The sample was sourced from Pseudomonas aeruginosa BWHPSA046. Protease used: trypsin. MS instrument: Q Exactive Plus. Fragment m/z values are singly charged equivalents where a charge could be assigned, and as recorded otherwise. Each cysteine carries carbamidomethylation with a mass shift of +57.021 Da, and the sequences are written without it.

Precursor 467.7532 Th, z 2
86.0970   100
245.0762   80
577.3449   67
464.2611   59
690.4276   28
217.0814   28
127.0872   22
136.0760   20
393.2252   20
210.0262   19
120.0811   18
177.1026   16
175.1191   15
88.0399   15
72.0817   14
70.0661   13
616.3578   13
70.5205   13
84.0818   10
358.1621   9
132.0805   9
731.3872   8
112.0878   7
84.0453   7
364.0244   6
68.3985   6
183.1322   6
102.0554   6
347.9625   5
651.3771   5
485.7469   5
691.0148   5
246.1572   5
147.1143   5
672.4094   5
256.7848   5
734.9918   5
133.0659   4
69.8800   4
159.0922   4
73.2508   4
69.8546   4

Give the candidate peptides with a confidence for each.
1. DELLAFAR (very high, 99%)

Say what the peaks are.
84.05 -> imm E-H2O | 86.10 -> imm L/I | 88.04 -> a1 | 102.06 -> imm E | 112.09 -> imm R-NH3 | 120.08 -> imm F | 175.12 -> y1 | 217.08 -> a2 | 245.08 -> b2 | 246.16 -> y2 | 358.16 -> b3 | 393.23 -> y3 | 464.26 -> y4 | 577.34 -> y5 | 690.43 -> y6

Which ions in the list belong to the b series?
b2 and b3.

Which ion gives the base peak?
The signal at m/z 86.0970 corresponds to imm L/I, namely the immonium ion of leucine or isoleucine.